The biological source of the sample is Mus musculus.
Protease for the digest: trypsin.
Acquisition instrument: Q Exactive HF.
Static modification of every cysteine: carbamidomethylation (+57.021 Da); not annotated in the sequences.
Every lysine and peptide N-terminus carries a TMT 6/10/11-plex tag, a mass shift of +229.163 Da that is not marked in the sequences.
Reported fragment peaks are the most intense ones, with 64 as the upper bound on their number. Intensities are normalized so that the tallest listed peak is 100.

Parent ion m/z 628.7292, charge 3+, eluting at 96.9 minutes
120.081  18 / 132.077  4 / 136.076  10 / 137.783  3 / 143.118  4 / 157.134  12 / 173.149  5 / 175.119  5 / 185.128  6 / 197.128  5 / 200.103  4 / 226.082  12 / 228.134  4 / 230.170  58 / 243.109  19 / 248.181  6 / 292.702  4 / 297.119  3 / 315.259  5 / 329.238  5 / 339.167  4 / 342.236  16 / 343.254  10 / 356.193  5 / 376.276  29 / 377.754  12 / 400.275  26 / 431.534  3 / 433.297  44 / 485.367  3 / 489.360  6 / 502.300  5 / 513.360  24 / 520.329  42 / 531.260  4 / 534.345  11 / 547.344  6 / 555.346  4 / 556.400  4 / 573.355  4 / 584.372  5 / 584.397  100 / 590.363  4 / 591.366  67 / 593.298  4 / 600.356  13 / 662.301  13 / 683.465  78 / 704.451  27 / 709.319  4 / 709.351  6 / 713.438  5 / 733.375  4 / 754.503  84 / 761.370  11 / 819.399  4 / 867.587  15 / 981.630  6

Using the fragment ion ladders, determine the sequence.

In neutral form, the 3+ precursor at m/z 628.7292 has a mass of 1883.166 Da.

y fragments, read from the C-terminus, starting with one water and one proton (19.018):
y1 376.276: +357.258 = K(+229.16)
y2 433.297: +57.021 = G
y3 520.329: +87.032 = S
y4 591.366: +71.037 = A
y5 704.451: +113.085 = L/I
What is left from the last y ion to MH+: 1179.72 = an open gap

We read the b series from the N-terminus, starting from a proton (1.007):
b1 329.238: +328.231 = V with the terminal +229.16
b2 400.275: +71.037 = A
b3 513.360: +113.085 = L/I
b4 584.397: +71.037 = A
b5 683.465: +99.068 = V
b6 754.503: +71.038 = A
b7 867.587: +113.084 = L/I
b8 981.630: +114.043 = N

Between the cleavages of b 981.630 and y 704.451, by the precursor mass: 199.10 = possibly A + Q

Partial sequence: VALAVALN{199.10}LASGK. L stands for leucine or isoleucine, which have the same mass.

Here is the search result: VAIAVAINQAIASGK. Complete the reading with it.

199.10 = QA (calculated 199.096)
Total: 1883.161 Da calculated, 1883.166 Da from the precursor.

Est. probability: 99%
Labelled peaks: [(376.276, "y1"), (433.297, "y2"), (520.329, "y3"), (591.366, "y4"), (704.451, "y5"), (329.238, "b1"), (400.275, "b2"), (513.360, "b3"), (584.397, "b4"), (683.465, "b5"), (754.503, "b6"), (867.587, "b7"), (981.630, "b8"), (573.355, "y4-H2O"), (485.367, "a3"), (556.400, "a4"), (157.134, "AI-CO internal"), (185.128, "AI internal"), (200.103, "QA internal"), (228.134, "IN internal"), (243.109, "NQ internal"), (356.193, "INQ internal"), (230.170, "cleaved tag")]